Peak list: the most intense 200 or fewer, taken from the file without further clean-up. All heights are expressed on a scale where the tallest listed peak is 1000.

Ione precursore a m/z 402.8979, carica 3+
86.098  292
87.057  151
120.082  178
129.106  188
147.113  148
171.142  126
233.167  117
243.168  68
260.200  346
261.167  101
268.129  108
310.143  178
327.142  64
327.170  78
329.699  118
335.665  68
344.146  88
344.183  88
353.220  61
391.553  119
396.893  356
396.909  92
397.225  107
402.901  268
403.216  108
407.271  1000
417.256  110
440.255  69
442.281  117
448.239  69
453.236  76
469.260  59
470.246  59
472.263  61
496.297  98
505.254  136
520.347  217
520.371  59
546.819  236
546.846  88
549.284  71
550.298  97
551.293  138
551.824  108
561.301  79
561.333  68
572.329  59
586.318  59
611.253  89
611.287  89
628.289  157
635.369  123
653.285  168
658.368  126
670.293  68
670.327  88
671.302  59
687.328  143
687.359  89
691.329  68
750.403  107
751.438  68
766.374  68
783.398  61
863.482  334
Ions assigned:
147.113	y1+ +K
260.200	y2+ +L
407.271	y3+ +F
520.347	y4+ +L
635.369	y5+ +D
750.403	y6+ +D
863.482	y7+ +L
496.297	y8++ +K
546.819	y9++ +T
687.328	b6+
243.168	y2-NH3+
327.170	b3-NH3+
440.255	b4-NH3+
670.293	b6-NH3+
783.398	b7-NH3+
87.057	a1+
396.893	precursor-H2O+++
344.146	internal LDD
86.098	Imm-L/I
120.082	Imm-F
397.225	precursor-H2O+++ isotope
671.302	b6-NH3+ isotope
Suggested sequence: NTKLDDLFLK (confidence 99%)
Mods: none
Mass error: +5.2 ppm
Intensity explained: 50%
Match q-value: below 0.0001
Protein's organism: Homo sapiens
Residues the ladder does not order: none

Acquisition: The sample was sourced from Homo sapiens. The protease here was trypsin. Acquired on TripleTOF 5600.